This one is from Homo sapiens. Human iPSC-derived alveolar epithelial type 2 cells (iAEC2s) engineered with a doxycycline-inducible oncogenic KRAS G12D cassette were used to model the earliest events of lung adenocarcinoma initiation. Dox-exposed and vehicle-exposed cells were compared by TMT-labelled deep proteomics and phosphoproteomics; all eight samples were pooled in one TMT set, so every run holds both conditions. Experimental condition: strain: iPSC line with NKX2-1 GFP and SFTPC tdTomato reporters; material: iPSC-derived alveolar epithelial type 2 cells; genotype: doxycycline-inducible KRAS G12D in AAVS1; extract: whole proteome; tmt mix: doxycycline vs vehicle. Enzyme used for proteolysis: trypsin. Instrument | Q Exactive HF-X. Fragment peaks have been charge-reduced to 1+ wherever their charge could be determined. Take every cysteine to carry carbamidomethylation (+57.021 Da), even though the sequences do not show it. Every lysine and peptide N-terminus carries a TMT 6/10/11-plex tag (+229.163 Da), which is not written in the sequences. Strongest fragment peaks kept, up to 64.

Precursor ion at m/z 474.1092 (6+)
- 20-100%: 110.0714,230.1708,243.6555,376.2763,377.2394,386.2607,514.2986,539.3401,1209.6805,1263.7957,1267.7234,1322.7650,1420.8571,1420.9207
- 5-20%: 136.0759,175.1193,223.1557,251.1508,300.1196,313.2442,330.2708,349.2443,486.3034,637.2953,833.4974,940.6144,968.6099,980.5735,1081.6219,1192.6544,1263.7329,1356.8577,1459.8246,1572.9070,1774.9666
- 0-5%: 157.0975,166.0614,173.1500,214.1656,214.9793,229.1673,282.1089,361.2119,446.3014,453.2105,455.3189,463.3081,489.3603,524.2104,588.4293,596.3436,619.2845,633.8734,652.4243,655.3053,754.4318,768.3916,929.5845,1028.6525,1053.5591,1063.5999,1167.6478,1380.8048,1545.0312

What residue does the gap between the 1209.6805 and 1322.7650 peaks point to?
Here the gap is 113.0845, a match for leucine or isoleucine (L/I) with its residue mass of 113.0841.

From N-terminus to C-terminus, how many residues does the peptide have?
It has 18 residues.

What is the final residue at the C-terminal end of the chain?
R, arginine.

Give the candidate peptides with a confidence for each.
FHPKPSDLHLQTGYKVER
Certainty: 0.99

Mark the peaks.
110.0714 imm. H, 136.0759 imm. Y, 175.1193 y1+, 230.1708 cleaved tag, 282.1089 int(PSD-H2O), 300.1196 int(PSD), 349.2443 a1+, 361.2119 y7+++, 377.2394 b1+, 453.2105 int(SDLH), 486.3034 a2+, 514.2986 b2+, 596.3436 y8-H2O++, 754.4318 int(PKPSD), 940.6144 a4+, 968.6099 b4+, 980.5735 y6+, 1081.6219 y7+, 1192.6544 y8-NH3+, 1209.6805 y8+, 1267.7234 b7+, 1322.7650 y9+, 1380.8048 b8+, 1459.8246 y10+, 1572.9070 y11+, 1774.9666 y13+